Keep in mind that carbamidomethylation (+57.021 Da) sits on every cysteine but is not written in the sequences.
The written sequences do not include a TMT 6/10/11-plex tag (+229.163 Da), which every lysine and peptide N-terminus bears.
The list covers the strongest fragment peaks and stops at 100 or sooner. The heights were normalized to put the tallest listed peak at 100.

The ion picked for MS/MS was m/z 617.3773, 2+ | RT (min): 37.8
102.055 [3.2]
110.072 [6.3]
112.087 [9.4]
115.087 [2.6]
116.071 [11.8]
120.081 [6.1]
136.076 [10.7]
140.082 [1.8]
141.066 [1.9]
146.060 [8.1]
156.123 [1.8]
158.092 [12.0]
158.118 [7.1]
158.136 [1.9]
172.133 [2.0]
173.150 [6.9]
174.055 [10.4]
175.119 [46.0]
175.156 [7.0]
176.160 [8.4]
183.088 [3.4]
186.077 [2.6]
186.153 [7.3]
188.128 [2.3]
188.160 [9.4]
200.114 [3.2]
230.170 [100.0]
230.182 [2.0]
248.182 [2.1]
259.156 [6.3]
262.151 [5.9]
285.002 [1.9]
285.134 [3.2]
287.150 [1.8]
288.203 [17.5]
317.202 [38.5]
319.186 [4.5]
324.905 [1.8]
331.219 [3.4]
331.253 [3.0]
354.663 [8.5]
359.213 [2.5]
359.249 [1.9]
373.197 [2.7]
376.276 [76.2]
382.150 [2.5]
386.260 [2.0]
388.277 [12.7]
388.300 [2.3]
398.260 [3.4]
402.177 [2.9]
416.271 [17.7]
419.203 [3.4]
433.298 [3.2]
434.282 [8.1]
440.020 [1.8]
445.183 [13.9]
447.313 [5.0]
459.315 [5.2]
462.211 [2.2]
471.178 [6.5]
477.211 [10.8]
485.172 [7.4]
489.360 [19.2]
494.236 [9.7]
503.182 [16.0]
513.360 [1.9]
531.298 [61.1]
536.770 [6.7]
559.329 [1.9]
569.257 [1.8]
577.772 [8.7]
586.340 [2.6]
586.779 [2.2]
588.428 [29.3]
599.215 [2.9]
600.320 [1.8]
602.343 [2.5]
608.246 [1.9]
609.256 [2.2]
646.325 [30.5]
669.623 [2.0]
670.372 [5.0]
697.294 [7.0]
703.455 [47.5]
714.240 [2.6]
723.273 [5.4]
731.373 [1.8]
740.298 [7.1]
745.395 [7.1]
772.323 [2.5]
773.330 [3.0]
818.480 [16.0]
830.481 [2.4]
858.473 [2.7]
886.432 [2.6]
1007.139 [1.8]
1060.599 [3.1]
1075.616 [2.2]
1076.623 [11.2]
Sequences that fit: {"SVDDVIK": 0.99}
PTMs: only the fixed ones; Elemental formula: C49[13C]8H98N10[15N]2O17; Calculated monoisotopic mass: 1232.7382 Da; Mass error: +1.5 ppm; Protein: Aldehyde dehydrogenase 1A1 (Aldh1a1, P24549); Protein positions: 413-419; Observed mass: 1232.740 Da; Order taken from the database: none
Explained peaks: 230.170 cleaved tag | 376.276 y1 | 531.298 b3 | 703.455 y4 | 317.202 b1 | 646.325 b4 | 588.428 y3 | 489.360 y2 | 416.271 b2 | 818.480 y5 | 388.277 a2 | 745.395 b5 | 398.260 b2-H2O | 858.473 b6 | 830.481 a6 | 359.249 y1-NH3

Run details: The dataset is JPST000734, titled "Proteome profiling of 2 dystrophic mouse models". Origin (species): Mus musculus. Conditions of this sample: strain: C57BL/6 background; material: tibialis anterior muscle; health: mixed: healthy and Duchenne muscular dystrophy models; time: 16 weeks of age; multiplexed genotypes: wild type, mdx, mdx52 (3 mice each); fraction: IEF fraction 17. Protease used: trypsin. The mass spectrometer used was Q Exactive, with HCD as the fragmentation method.